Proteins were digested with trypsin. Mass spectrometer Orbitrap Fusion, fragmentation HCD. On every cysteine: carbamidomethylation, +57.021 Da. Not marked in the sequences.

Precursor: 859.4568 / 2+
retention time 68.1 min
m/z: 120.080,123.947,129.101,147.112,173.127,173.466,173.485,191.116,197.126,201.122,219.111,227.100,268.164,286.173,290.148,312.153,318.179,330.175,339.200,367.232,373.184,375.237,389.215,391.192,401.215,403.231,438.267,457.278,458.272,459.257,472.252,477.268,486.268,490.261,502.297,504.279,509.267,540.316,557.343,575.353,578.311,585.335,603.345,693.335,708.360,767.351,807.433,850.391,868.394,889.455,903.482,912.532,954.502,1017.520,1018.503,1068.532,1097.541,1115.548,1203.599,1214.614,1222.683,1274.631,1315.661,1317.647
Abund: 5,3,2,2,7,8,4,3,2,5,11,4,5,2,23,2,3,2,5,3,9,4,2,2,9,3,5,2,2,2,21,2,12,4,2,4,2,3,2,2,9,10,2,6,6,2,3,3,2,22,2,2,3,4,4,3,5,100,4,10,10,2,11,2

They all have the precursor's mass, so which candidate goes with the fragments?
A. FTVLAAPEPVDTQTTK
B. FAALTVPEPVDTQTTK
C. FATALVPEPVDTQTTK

Answer: B
The matched b and y ions number 8 for A, 14 for B and 12 for C.

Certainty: 0.99
Fragment ions: y10 at 1115.548, b3 at 290.148, y8 at 889.455, b5-H2O at 486.268, b2 at 219.111, y12 at 1315.661, y11 at 1214.614, b6-H2O at 585.335, y5 at 578.311, y6 at 693.335, int(ALT-H2O) at 268.164, y10-H2O at 1097.541, imm(F) at 120.080, a4 at 375.237, y9 at 1018.503, b5 at 504.279, int(PE) at 227.100, b4 at 403.231, a2 at 191.116, b6 at 603.345, y4 at 477.268, int(VP) at 197.126, int(ALT) at 286.173, y1-H2O at 129.101, y1 at 147.112, int(PVD) at 312.153, y4-H2O at 459.257, a6 at 575.353
Probably mixed in: SLETAM(+15.99)NFVAQNTFK, charge 2, m/z 858.92; its peaks: b2 at 201.122, y4 at 509.267, y6 at 708.360, y7 at 807.433, y8 at 954.502, y9 at 1068.532